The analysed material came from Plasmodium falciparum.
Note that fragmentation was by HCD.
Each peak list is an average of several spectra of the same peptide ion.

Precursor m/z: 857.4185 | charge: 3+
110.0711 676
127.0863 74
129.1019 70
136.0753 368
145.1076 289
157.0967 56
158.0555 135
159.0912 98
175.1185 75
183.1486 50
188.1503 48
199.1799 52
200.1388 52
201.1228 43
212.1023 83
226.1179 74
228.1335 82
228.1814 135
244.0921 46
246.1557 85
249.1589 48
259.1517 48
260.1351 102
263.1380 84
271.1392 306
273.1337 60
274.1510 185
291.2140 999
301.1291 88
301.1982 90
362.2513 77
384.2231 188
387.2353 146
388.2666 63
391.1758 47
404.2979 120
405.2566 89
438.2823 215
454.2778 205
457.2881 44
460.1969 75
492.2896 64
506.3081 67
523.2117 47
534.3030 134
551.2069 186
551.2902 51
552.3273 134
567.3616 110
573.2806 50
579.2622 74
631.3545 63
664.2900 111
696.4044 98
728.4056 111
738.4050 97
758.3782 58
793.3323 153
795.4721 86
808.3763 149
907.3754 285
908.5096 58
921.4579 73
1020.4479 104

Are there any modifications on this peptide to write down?
Yes, report an iTRAQ 4-plex tag on the N-terminus, carbamidomethylation on C3 and an iTRAQ 4-plex tag on K18.

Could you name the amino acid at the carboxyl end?
Lysine, symbol K.

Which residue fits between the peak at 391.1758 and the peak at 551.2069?
The gap equals 160.0311 and corresponds to cysteine (C) with carbamidomethylation, which has a residue mass of 160.0306.

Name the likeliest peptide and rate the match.
- [iTRAQ4plex]-DMC[Carbamidomethyl]IENIHYLNDGLWNFK[iTRAQ4plex] 99%

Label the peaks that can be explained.
y1 291.21 | y2 438.28 | y3 552.33 | y4 738.41 | y6 908.51 | b1 260.14 | b2 391.18 | b3 551.21 | b4 664.29 | b5 793.33 | b6 907.38 | b8^2 579.26 | a3 523.21 | internal NI-CO 200.14 | internal NI 228.13 | internal EN 244.09 | internal HY-CO 273.13 | internal HY 301.13 | imm H 110.07 | imm Y 136.08 | imm W 159.09 | cleaved tag 145.11

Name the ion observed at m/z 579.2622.
The peak at m/z 579.2622 comes from b8^2, that is, the first 8 residues (DMCIENIH), charge 2+.

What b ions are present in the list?
b1, b2, b3, b4, b5, b6 and b8.

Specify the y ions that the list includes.
y1, y2, y3, y4 and y6.